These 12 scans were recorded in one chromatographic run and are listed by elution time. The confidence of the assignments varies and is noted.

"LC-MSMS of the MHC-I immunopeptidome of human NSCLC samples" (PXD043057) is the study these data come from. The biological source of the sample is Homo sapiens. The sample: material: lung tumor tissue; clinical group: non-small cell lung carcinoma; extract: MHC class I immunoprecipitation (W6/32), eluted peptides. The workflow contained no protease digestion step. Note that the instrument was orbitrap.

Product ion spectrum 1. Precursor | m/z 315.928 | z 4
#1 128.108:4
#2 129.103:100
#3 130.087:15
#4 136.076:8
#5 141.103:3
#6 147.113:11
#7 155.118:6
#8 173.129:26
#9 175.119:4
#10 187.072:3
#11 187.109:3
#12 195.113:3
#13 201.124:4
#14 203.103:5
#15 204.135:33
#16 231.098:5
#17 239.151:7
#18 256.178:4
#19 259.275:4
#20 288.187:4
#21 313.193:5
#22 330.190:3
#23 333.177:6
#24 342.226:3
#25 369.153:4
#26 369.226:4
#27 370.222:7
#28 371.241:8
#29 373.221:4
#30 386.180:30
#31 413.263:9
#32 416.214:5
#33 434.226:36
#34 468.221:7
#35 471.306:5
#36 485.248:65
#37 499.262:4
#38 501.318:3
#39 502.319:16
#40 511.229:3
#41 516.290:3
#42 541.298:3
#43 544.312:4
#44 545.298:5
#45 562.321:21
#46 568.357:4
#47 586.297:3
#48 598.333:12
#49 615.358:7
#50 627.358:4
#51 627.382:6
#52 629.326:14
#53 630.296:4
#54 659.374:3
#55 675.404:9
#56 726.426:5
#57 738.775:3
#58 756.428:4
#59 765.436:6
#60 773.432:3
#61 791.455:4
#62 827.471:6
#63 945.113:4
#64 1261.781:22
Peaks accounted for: y(1) (147.113) | y(2) (204.135) | y(3) (333.177) | y(4) (434.226) | y(5) (562.321) | y(6) (675.404) | b(2) (201.124) | b(5) (586.297) | b(7) (827.471) | y(1)-H2O (129.103) | y(1)-NH3 (130.087) | y(2)-NH3 (187.109) | y(4)-H2O (416.214) | y(5)-H2O (544.312) | y(5)-NH3 (545.298) | a(2) (173.129) | VRN internal (370.222) | RND internal (386.180) | VRND internal (485.248) | RNDL internal (499.262)
Top candidate: TVRNDLKTEGK, 99%
Mods: none
Chemical formula: C52H93N17O19
Bonds covered: 7 of 10
Organism: Homo sapiens
Neutral mass: 1259.683 Da

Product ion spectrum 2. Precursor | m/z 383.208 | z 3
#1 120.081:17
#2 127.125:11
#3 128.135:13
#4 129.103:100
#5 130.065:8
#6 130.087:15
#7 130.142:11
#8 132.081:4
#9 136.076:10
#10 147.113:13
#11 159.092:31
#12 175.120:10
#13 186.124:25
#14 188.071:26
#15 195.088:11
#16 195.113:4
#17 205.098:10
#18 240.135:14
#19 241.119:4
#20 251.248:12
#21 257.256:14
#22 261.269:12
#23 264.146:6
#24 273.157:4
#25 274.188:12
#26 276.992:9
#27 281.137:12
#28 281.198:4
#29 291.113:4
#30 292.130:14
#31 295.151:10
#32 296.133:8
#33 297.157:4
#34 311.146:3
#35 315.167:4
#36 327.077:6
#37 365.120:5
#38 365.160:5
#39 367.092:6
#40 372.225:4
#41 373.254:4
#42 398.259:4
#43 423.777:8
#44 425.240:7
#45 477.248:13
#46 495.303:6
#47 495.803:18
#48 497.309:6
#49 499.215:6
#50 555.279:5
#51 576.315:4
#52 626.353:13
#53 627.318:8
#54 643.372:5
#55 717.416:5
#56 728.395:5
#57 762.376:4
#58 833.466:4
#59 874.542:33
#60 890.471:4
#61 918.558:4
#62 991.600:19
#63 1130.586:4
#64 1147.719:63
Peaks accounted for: y(1) (205.098) | y(2) (292.130) | y(4) (477.248) | y(5) (576.315) | y(7) (762.376) | y(8) (890.471) | b(7) (728.395) | b(2)-H2O (240.135) | b(2)-NH3 (241.119) | b(5)-NH3 (555.279) | imm W (159.092)
Top candidate: KEKGEVGKSW, 90%
Mods: none
Chemical formula: C51H82N14O16
Bonds covered: 7 of 9
Organism: Homo sapiens
Neutral mass: 1146.602 Da

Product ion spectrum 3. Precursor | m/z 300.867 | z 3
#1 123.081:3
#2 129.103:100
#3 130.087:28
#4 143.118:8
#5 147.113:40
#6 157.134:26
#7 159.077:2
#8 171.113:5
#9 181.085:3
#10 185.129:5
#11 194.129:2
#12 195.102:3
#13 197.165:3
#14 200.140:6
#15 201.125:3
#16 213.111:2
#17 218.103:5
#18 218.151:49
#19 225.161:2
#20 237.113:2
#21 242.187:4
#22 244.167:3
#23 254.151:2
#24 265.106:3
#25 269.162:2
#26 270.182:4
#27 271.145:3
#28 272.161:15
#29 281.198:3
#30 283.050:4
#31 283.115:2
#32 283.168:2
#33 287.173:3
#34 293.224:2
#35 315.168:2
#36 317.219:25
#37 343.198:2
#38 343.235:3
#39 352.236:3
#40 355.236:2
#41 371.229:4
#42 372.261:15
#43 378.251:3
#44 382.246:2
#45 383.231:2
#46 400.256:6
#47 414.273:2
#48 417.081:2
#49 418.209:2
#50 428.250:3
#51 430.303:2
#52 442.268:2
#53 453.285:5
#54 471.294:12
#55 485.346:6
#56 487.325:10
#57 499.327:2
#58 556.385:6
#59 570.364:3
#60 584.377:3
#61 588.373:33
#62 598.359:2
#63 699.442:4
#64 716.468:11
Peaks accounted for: y(1) (147.113) | y(2) (218.151) | y(3) (317.219) | y(4) (430.303) | y(5) (487.325) | y(5)²⁺ (244.167) | y(6) (588.373) | y(7) (716.468) | b(2) (185.129) | b(4) (414.273) | b(5) (471.294) | b(6) (584.377) | y(1)-H2O (129.103) | y(1)-NH3 (130.087) | y(2)-H2O (200.140) | y(2)-NH3 (201.125) | y(6)-H2O (570.364) | y(7)-NH3 (699.442) | b(5)-H2O (453.285) | a(2) (157.134) | a(6) (556.385) | GI-CO internal (143.118) | TG internal (159.077) | GI internal (171.113) | LK internal (242.187) | TGI-H2O internal (254.151) | KTG-H2O internal (269.162) | GIV internal (270.182) | TGI internal (272.161) | KTG internal (287.173) | LKT internal (343.235) | TGIV internal (371.229) | LKTG internal (400.256)
Top candidate: ALKTGIVAK, 99%
Mods: none
Chemical formula: C41H77N11O11
Bonds covered: 7 of 8
Organism: Homo sapiens
Neutral mass: 899.579 Da

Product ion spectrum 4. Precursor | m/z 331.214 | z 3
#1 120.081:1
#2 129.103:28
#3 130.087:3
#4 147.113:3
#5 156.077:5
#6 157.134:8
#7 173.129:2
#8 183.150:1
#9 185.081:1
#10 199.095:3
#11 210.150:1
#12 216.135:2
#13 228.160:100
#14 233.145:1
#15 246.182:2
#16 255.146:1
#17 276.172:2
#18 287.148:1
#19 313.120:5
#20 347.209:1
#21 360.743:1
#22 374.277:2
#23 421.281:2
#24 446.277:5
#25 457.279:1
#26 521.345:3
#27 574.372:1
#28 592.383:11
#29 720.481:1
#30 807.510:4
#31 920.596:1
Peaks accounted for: y(1) (147.113) | y(2) (246.182) | y(3) (374.277) | y(4) (521.345) | y(5) (592.383) | y(6) (720.481) | y(6)²⁺ (360.743) | y(7) (807.510) | y(8) (920.596) | y(1)-H2O (129.103) | y(1)-NH3 (130.087) | a(2) (157.134) | imm F (120.081)
Top candidate: ALSKAFKVK, 99%
Mods: none
Chemical formula: C47H82N12O11
Bonds covered: 8 of 8
Organism: Homo sapiens
Neutral mass: 990.620 Da

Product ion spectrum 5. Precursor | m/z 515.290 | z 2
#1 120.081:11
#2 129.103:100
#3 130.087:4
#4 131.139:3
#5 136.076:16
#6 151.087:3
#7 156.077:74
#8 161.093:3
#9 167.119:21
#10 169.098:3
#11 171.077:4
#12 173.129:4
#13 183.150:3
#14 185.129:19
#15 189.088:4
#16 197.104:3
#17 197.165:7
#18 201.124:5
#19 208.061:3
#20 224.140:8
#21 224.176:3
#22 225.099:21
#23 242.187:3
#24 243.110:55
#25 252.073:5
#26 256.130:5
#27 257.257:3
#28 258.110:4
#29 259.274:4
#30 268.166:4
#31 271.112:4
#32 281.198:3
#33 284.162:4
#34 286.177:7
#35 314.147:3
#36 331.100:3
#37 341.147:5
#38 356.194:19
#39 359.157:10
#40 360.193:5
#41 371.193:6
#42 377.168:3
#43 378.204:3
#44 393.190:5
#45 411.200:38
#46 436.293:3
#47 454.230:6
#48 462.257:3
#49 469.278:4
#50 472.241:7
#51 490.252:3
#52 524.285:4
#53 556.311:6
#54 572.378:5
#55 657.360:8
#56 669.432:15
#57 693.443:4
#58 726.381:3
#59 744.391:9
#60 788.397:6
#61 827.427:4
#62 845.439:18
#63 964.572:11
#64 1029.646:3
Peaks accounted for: y(1) (156.077) | y(2) (243.110) | y(3) (314.147) | y(4) (411.200) | y(5) (524.285) | y(7) (788.397) | b(2) (242.187) | y(2)-H2O (225.099) | y(4)-H2O (393.190) | b(2)-H2O (224.176) | PAS internal (256.130) | LYT-H2O internal (360.193) | LYT internal (378.204) | imm Y (136.076)
Top candidate: KLYTLPASH, 99%
Mods: none
Chemical formula: C48H76N12O13
Bonds covered: 6 of 8
Organism: Homo sapiens
Neutral mass: 1028.565 Da

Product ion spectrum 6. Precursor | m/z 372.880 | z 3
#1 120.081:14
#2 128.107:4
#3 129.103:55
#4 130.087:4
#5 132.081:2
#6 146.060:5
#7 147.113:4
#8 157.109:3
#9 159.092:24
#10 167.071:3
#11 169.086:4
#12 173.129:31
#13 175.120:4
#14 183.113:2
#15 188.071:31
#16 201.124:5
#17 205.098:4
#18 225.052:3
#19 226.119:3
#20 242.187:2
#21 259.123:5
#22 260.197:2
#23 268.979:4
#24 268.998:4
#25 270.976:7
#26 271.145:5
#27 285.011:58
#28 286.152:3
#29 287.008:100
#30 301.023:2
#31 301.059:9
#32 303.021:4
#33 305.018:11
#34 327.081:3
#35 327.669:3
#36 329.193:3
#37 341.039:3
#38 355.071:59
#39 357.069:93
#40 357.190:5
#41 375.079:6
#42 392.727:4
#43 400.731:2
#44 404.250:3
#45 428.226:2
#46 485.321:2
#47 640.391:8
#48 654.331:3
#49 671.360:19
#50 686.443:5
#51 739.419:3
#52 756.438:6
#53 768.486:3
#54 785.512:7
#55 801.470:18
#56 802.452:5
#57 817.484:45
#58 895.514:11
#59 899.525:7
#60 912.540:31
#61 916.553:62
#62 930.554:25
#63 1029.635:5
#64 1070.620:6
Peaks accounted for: y(1) (205.098) | b(2) (286.152) | b(3) (357.190) | b(4) (428.226) | b(6) (671.360) | b(7)²⁺ (392.727) | b(8) (912.540) | b(6)-NH3 (654.331) | b(6)-NH3²⁺ (327.669) | b(8)-NH3 (895.514) | a(3) (329.193) | imm W (159.092)
Top candidate: REAASRLKW, 90%
Mods: none
Chemical formula: C49H81N17O13
Bonds covered: 6 of 8
Organism: Homo sapiens
Neutral mass: 1115.618 Da

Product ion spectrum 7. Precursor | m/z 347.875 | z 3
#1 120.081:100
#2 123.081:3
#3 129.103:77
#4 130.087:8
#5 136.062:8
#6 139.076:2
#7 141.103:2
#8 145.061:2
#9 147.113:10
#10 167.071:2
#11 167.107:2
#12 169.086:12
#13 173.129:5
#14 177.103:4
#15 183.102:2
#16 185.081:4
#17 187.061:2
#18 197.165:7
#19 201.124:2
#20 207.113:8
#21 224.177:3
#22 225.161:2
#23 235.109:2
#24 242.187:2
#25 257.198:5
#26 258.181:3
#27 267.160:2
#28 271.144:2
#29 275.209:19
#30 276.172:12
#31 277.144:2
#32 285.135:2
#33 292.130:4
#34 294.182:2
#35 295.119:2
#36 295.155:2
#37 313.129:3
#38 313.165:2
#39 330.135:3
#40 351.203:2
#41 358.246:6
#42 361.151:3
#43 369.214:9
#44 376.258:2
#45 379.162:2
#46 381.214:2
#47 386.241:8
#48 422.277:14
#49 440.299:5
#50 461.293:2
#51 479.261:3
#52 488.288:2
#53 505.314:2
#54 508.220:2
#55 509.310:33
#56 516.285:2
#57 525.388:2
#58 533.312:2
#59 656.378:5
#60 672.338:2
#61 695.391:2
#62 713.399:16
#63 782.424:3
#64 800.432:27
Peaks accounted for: y(1) (147.113) | y(2) (275.209) | y(3) (422.277) | y(4) (509.310) | y(5) (656.378) | y(6) (713.399) | y(7) (800.432) | b(2) (242.187) | b(4) (386.241) | b(5) (533.312) | b(5)²⁺ (267.160) | y(1)-H2O (129.103) | y(1)-NH3 (130.087) | y(2)-H2O (257.198) | y(2)-NH3 (258.181) | y(6)-H2O (695.391) | y(7)-H2O (782.424) | b(2)-H2O (224.177) | b(2)-NH3 (225.161) | b(4)-NH3 (369.214) | b(5)-NH3 (516.285) | a(4) (358.246) | a(5) (505.314) | SG internal (145.061) | LS-CO internal (173.129) | LS internal (201.124) | FS-CO internal (207.113) | FS internal (235.109) | FK internal (276.172) | SGF internal (292.130) | SGFS internal (379.162) | imm F (120.081)
Top candidate: KLSGFSFKK, 99%
Mods: none
Chemical formula: C50H80N12O12
Bonds covered: 7 of 8
Organism: Homo sapiens
Neutral mass: 1040.603 Da

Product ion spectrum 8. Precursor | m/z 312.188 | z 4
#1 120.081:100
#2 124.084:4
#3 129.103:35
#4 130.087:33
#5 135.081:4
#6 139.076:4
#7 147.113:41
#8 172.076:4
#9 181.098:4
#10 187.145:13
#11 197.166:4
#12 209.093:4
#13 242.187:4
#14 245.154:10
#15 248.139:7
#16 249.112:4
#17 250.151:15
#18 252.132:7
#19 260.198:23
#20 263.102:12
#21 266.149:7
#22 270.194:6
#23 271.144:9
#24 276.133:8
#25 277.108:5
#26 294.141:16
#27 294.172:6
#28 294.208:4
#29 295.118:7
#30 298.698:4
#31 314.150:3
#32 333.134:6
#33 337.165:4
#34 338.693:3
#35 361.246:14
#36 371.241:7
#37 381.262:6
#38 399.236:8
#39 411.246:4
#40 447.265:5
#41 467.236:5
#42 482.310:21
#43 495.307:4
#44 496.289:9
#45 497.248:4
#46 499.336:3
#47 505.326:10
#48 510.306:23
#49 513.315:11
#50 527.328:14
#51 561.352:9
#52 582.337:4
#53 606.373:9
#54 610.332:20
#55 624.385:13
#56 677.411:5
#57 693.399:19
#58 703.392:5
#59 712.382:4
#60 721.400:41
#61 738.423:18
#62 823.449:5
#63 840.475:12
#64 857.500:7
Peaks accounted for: y(1) (147.113) | y(2) (260.198) | y(3) (361.246) | b(2) (242.187) | b(4) (527.328) | b(5) (624.385) | b(6) (738.423) | y(1)-H2O (129.103) | y(1)-NH3 (130.087) | b(3)-NH3 (381.262) | b(4)-NH3 (510.306) | b(5)-H2O (606.373) | b(6)-NH3 (721.400) | a(4) (499.336) | LR internal (270.194) | LRE internal (399.236) | LREP internal (496.289) | REPN internal (497.248) | imm F (120.081)
Top candidate: KLREPNFTLK, 99%
Mods: none
Chemical formula: C57H96N16O15
Bonds covered: 7 of 9
Organism: Homo sapiens
Neutral mass: 1244.723 Da

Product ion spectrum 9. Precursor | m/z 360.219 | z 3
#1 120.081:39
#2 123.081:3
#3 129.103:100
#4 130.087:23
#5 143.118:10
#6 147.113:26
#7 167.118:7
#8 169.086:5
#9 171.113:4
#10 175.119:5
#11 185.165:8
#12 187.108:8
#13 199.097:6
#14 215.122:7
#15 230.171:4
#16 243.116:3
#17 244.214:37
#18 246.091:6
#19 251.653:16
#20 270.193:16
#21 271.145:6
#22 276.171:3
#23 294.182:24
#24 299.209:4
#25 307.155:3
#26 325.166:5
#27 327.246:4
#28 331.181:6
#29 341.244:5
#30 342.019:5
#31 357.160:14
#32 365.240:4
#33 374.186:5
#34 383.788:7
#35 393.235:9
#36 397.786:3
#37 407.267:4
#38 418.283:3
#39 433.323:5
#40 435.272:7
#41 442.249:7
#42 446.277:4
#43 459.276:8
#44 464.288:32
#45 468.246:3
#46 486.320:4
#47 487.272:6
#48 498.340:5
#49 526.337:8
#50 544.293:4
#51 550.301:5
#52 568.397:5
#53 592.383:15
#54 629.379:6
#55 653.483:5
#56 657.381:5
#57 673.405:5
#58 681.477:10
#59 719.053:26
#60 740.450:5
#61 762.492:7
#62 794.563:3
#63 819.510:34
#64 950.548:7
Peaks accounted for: y(1) (147.113) | y(2) (294.182) | y(3) (407.267) | y(4) (464.288) | y(5) (592.383) | y(7) (762.492) | y(8) (819.510) | y(9) (950.548) | b(4) (374.186) | b(5) (487.272) | y(1)-H2O (129.103) | y(1)-NH3 (130.087) | y(2)-H2O (276.171) | y(4)-H2O (446.277) | b(2)-NH3 (243.116) | b(4)-NH3 (357.160) | a(5) (459.276) | MGG internal (246.091) | GIK internal (299.209) | imm F (120.081)
Top candidate: KMGGIKGLFK, 99%
Mods: none
Chemical formula: C50H87N13O11S
Bonds covered: 9 of 9
Organism: Homo sapiens
Neutral mass: 1077.635 Da

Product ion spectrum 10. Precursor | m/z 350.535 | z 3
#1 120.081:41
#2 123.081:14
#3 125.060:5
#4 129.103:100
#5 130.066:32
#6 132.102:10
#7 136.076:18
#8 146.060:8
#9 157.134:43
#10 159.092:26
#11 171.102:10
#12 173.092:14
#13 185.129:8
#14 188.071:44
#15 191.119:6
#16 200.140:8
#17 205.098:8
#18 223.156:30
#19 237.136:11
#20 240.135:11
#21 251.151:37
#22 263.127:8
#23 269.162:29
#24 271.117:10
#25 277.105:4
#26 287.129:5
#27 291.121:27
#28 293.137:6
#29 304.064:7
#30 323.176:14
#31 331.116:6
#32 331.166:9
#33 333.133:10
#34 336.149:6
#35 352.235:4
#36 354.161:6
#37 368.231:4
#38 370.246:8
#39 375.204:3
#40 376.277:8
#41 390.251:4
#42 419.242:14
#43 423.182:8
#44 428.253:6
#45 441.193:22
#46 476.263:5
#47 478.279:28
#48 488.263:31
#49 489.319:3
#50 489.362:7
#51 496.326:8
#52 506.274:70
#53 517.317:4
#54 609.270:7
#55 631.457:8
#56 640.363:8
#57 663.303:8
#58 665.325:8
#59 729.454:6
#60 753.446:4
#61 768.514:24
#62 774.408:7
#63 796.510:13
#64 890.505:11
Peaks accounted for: y(1) (132.102) | y(2) (269.162) | y(3) (368.231) | y(4) (496.326) | b(2) (251.151) | b(3) (354.161) | b(4) (441.193) | b(3)-H2O (336.149) | b(4)-H2O (423.182) | a(2) (223.156)
Top candidate: HLCSLKVHL, 99%
Mods: none
Chemical formula: C47H80N14O11S
Bonds covered: 7 of 8
Organism: Homo sapiens
Neutral mass: 1048.583 Da

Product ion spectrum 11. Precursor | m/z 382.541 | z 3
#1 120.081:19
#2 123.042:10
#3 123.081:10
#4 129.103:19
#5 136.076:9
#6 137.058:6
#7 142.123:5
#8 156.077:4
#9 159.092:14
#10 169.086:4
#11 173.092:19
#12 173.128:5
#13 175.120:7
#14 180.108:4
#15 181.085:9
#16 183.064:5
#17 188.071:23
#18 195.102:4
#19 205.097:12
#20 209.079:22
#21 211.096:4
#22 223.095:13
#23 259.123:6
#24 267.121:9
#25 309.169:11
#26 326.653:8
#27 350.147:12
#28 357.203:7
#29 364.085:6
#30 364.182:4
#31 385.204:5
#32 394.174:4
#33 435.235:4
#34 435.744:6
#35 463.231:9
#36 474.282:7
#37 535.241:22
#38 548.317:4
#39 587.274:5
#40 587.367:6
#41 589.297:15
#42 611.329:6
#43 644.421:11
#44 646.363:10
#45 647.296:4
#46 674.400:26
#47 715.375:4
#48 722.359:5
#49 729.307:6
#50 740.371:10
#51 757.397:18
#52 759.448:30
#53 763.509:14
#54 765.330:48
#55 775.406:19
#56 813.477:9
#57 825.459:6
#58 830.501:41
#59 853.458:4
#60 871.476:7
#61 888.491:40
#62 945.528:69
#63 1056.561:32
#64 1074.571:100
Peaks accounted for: y(1) (205.097) | y(3) (474.282) | y(4) (587.367) | y(5) (674.400) | y(6) (830.501) | y(7) (945.528) | y(8) (1074.571) | y(6)-NH3 (813.477) | y(8)-H2O (1056.561) | a(2) (173.092) | imm W (159.092)
Top candidate: AEDRSLRIW, 99%
Mods: none
Chemical formula: C50H80N16O15
Bonds covered: 7 of 8
Organism: Homo sapiens
Neutral mass: 1144.601 Da

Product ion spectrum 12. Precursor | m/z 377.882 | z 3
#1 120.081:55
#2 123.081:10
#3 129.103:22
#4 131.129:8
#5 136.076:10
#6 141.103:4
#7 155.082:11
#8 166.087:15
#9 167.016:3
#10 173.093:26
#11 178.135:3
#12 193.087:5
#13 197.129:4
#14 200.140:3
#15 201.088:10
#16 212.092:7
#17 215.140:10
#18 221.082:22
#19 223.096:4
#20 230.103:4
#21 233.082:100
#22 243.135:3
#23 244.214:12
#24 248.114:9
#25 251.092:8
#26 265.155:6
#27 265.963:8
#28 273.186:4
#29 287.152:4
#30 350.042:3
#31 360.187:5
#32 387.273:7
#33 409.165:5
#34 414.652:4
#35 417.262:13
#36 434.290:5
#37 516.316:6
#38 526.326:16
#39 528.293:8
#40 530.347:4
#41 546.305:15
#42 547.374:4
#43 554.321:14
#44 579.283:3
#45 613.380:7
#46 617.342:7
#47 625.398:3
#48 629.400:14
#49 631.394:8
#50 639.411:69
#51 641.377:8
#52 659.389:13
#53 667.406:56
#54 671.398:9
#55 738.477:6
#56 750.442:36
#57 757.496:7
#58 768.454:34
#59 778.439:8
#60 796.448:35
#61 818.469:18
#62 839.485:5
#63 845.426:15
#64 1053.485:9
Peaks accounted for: y(1) (166.087) | y(2) (265.155) | y(5) (671.398) | y(6) (818.469) | b(2) (201.088) | b(5) (617.342) | a(2) (173.093) | imm F (120.081)
Top candidate: AELFRIHVF, 75%; alternatively EIFRLHFGL, 25%
More than one peptide fits the precursor and some of the fragments.
Neutral mass: 1130.624 Da